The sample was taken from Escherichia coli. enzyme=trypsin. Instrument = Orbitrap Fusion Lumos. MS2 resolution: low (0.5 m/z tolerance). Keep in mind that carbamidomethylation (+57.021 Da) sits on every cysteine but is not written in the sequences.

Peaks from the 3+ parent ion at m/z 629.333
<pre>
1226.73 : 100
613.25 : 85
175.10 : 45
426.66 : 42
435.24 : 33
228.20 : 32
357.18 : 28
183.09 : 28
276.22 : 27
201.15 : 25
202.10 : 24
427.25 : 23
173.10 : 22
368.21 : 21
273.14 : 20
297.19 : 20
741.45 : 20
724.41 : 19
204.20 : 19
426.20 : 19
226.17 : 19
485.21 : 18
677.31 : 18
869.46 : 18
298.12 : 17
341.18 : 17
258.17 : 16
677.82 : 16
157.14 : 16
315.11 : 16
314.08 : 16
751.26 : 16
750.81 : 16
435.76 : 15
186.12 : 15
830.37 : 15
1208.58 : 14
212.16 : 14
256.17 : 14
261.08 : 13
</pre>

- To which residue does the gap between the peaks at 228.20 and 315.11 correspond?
  Observed difference: 86.91. Matching residue: serine (S). Residue mass: 87.03.

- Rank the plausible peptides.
  1. LNSAFKPSGDQPEAIRR, 0.99

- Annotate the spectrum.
  613.25 is y11^2; 175.10 is y1; 435.24 is y7^2; 228.20 is b2; 427.25 is y3-NH3; 368.21 is b4-H2O; 297.19 is b3-H2O; 741.45 is y6; 724.41 is y6-NH3; 426.20 is y3-H2O; 677.31 is y12^2 or b13-H2O^2; 869.46 is y7; 157.14 is y1-H2O; 315.11 is b3; 751.26 is y13^2; 830.37 is y15^2; 1208.58 is y11-NH3

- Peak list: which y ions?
  y1, y6, y7, y11, y13 and y15.

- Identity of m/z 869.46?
  m/z 869.46 is assigned as y7, that is, the last 7 residues (QPEAIRR), charge 1+.

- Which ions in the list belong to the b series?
  b2 and b3.